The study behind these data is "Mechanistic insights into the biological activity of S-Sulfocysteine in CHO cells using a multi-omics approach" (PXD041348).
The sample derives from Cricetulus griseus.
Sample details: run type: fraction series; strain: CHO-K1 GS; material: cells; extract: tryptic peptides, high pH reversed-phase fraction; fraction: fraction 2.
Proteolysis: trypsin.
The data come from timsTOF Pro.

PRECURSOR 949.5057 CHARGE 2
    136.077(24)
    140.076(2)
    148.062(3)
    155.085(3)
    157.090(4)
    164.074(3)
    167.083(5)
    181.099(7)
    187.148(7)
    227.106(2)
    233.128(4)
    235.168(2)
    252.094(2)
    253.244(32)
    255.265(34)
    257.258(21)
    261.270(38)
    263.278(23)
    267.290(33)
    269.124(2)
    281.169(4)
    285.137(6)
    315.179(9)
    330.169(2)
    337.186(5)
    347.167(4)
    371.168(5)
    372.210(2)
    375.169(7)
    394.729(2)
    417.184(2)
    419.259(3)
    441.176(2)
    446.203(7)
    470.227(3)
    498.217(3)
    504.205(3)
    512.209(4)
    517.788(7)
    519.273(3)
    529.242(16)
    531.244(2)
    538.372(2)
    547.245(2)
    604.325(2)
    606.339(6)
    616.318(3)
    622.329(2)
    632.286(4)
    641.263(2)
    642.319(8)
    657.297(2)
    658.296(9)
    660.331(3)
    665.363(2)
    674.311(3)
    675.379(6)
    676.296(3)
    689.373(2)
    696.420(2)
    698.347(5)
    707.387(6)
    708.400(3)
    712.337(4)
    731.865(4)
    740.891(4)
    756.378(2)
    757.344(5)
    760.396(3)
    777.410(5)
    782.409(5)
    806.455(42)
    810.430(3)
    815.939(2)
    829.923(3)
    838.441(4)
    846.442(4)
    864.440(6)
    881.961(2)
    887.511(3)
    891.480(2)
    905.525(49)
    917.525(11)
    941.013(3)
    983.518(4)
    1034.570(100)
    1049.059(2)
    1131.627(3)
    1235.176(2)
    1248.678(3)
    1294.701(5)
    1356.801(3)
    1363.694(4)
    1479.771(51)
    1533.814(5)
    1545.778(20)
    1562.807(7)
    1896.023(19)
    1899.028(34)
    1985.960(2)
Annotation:
136.077 → imm(Y)
446.203 → int PYNA
504.205 → int EPYN
604.325 → y6
606.339 → b3
660.331 → int PYNATL
689.373 → b4-18
707.387 → b4
806.455 → b5
846.442 → y8-18
864.440 → y8
887.511 → b6-18
905.525 → b6
941.013 → p-17^2
1034.570 → b7
1131.627 → b8
1294.701 → b9
1479.771 → b11
1562.807 → b12-18
ID: [TMTpro]-VSDTVVEPYNATLSV
Estimated probability: 99%
Modifications: a TMTpro tag on the N-terminus | Molecular formula: C78[13C]7H137N17[15N]2O29 | Precursor mass error: -1.9 ppm | Explained intensity: 38% | Bond coverage: 8 of 14 | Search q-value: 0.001 | Observed mass: 1896.997 Da | Residues whose order the peaks leave open: V1-D3, N10-A11, T12-V15